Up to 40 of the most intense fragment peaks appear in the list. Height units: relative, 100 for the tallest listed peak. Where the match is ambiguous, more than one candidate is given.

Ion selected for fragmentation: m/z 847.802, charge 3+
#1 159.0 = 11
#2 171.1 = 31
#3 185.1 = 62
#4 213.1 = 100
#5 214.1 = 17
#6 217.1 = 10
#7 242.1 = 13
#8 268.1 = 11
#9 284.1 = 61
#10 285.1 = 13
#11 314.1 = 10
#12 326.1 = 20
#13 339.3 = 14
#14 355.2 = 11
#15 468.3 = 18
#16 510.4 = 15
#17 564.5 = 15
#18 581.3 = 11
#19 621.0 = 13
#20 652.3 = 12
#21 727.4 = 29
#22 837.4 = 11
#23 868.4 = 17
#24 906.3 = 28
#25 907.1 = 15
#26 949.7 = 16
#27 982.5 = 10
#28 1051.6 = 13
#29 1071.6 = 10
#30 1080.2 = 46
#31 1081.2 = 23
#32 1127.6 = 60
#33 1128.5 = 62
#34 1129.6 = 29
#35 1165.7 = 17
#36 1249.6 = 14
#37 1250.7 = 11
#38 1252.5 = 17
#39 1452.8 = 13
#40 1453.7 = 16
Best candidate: LVAVGGFSPNVNHGELLNAAIEALK(+8.01) (99%)
Modified residues: a heavy SILAC label on K25
Bond coverage: 13 of 24
From protein: CDKN2A-interacting protein (CDKN2AIP, Q9NXV6)
Residues: 451-475
Observed mass: 2540.384 Da
Assignments:
185.1  a2
213.1  b2
268.1  y2
284.1  b3
339.3  y3
355.2  a4
468.3  y4
581.3  y5
652.3  y6
837.4  y8
906.3  y17(2+)
949.7  y18(2+)
1051.6  y20(2+)
1080.2  y21(2+)
1128.5  b23-18(2+)
1249.6  y12
1250.7  y12 isotope

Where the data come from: Sample from Homo sapiens. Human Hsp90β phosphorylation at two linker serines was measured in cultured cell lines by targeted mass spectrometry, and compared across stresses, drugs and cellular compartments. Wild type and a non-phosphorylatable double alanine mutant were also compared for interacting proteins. Run on Orbitrap Fusion. Fragment masses are of low resolution, good to about 0.5 m/z.